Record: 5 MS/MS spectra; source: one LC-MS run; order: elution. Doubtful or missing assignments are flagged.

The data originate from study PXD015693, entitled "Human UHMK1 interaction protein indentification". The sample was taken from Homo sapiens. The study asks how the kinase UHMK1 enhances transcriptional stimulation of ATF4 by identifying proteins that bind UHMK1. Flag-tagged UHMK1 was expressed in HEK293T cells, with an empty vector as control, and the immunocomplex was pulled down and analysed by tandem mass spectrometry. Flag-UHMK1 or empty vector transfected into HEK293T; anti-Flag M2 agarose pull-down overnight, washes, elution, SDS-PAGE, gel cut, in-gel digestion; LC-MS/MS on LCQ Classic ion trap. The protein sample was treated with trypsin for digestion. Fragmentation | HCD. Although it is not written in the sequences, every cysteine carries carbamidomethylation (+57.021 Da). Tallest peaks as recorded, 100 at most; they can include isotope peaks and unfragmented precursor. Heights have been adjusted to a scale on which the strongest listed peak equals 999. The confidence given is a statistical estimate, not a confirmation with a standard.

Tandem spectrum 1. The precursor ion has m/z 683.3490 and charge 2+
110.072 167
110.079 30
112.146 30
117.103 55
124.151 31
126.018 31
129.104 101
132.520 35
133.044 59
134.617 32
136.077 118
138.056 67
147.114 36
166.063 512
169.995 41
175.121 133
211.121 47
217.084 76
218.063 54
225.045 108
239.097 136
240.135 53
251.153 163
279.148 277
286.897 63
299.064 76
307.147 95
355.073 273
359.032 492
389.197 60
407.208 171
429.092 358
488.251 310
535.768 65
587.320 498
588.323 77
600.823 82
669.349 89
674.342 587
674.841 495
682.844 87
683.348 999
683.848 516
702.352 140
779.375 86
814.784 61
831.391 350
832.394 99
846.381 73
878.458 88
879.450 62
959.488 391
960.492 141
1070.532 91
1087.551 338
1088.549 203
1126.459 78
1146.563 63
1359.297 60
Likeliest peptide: (fo)-HIQKEDVPSER
Confidence: highly likely, 85%
Mods: formylation on the N-terminus | Elemental formula: C57H92N18O21 | Protein match: Alpha-S1-casein (CSN1S1, P02662)
Identified fragments:
* 110.072 = imm(H)
* 166.063 = b1
* 175.121 = y1
* 217.084 = SE internal
* 251.153 = a2
* 279.148 = b2
* 389.197 = b3-H2O
* 407.208 = b3
* 488.251 = y4
* 535.768 = y9-NH3(2+)
* 587.320 = y5
* 588.323 = y5 iso1
* 600.823 = y10(2+)
* 674.342 = p-H2O(2+)
* 674.841 = p-H2O(2+) iso1
* 683.348 = p(2+)
* 683.848 = p(2+) iso1
* 702.352 = y6
* 779.375 = b6
* 831.391 = y7
* 832.394 = y7 iso1
* 959.488 = y8
* 960.492 = y8 iso1
* 1087.551 = y9
* 1088.549 = y9 iso1

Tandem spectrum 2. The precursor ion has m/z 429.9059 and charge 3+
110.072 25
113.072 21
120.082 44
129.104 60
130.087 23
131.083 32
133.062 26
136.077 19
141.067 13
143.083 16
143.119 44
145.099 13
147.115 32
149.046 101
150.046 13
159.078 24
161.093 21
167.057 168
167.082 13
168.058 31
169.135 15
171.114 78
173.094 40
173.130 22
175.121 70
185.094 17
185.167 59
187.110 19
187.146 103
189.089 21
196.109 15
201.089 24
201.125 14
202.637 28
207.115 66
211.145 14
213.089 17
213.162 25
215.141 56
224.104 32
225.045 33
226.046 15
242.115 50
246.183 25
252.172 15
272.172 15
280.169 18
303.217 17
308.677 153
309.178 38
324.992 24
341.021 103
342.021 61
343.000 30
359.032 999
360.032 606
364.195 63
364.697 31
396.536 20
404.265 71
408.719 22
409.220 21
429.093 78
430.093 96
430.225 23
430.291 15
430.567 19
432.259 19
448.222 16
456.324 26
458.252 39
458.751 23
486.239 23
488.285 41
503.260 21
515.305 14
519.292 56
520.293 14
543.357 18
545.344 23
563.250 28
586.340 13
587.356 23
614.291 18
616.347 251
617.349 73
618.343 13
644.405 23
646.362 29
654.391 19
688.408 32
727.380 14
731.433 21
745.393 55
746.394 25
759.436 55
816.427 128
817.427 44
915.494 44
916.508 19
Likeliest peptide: not identified

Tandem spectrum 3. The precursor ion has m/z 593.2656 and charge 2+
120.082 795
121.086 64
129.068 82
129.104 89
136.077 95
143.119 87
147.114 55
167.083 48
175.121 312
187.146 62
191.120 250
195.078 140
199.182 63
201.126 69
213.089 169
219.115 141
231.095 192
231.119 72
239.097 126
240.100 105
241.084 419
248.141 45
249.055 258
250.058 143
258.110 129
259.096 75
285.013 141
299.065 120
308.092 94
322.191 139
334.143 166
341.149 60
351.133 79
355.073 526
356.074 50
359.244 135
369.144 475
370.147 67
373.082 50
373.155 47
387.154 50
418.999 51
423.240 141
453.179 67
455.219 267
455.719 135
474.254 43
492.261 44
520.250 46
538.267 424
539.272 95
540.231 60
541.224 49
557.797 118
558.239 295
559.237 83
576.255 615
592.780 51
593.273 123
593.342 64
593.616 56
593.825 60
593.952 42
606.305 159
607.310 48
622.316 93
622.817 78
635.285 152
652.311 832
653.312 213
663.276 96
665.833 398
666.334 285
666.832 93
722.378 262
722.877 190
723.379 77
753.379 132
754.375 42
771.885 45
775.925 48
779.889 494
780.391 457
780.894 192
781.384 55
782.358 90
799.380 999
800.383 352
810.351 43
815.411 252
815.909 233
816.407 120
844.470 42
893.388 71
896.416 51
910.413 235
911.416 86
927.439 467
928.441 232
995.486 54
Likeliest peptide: EEQFNS(fo)TFR
Confidence: highly likely, 90%
Mods: formylation on S6 | Elemental formula: C51H72N14O19 | Protein match: Immunoglobulin heavy constant gamma 2 (IGHG2, P01859)
Identified fragments:
* 120.082 = imm(F)
* 121.086 = imm(F) iso1
* 175.121 = y1
* 240.100 = EQ-H2O internal
* 241.084 = b2-H2O
* 258.110 = EQ internal
* 259.096 = b2
* 322.191 = y2
* 369.144 = b3-H2O
* 370.147 = b3-H2O iso1
* 387.154 = b3
* 423.240 = y3
* 455.219 = y7-H2O(2+)
* 455.719 = y7-H2O(2+) iso1
* 538.267 = y4
* 539.272 = y4 iso1
* 635.285 = y5-NH3
* 652.311 = y5
* 653.312 = y5 iso1
* 782.358 = y6-NH3
* 799.380 = y6
* 800.383 = y6 iso1
* 910.413 = y7-NH3
* 911.416 = y7-NH3 iso1
* 927.439 = y7
* 928.441 = y7 iso1

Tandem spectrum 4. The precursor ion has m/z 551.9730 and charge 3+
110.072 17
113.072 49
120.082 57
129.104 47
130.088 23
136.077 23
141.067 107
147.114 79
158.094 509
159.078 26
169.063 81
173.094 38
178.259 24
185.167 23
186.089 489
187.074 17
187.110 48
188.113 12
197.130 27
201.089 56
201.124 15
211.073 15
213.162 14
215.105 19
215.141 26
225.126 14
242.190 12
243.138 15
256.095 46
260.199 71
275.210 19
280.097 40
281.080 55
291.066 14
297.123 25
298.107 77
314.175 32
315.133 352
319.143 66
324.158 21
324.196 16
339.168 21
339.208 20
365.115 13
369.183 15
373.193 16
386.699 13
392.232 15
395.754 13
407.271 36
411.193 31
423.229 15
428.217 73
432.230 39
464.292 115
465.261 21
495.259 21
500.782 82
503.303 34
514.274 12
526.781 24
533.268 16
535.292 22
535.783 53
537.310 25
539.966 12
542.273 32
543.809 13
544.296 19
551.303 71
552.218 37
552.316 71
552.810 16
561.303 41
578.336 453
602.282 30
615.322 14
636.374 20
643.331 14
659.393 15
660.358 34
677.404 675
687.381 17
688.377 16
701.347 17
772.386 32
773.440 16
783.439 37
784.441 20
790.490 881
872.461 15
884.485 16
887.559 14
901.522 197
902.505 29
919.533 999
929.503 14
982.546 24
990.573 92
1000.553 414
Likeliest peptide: S(fo)TKQEVAVFVFDKK
Confidence: less likely, 15%
Lower-ranked matches: (fo)-STKQEVAVFVFDKK (less likely, 10%); ST(fo)KQEVAVFVFDKK (less likely, 5%)
Identified fragments, taking the likeliest candidate:
* 120.082 = imm(F)
* 129.104 = y1-H2O
* 130.088 = y1-NH3
* 147.114 = y1
* 173.094 = b3(2+)
* 187.110 = y3-NH3(2+)
* 275.210 = y2
* 386.699 = b7(2+)
* 392.232 = y6(2+)
* 537.310 = y4
* 602.282 = b5
* 636.374 = y5
* 701.347 = b6
* 772.386 = b7
* 783.439 = y6
* 784.441 = y6 iso1

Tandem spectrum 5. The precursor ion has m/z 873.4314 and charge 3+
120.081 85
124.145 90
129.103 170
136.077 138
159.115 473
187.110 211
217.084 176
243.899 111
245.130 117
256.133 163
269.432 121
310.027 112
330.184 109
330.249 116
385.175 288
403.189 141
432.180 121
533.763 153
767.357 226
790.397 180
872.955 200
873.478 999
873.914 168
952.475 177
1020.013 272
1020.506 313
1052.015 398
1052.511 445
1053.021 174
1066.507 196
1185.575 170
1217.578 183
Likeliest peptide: SVSELPIM(ox)HQDWLNGKEFK(fo)CR
Confidence: less likely, 35%
Identified fragments:
* 120.081 = imm(F)
* 159.115 = a2
* 187.110 = b2
* 217.084 = SE internal
* 256.133 = b3-H2O
* 385.175 = b4-H2O
* 403.189 = b4
* 533.763 = y8(2+)
* 767.357 = y5
* 952.475 = y7
* 1020.013 = y16-CH4SO(2+)
* 1052.015 = y16(2+)
* 1052.511 = y16(2+) iso1
* 1053.021 = y16(2+) iso2
* 1066.507 = y8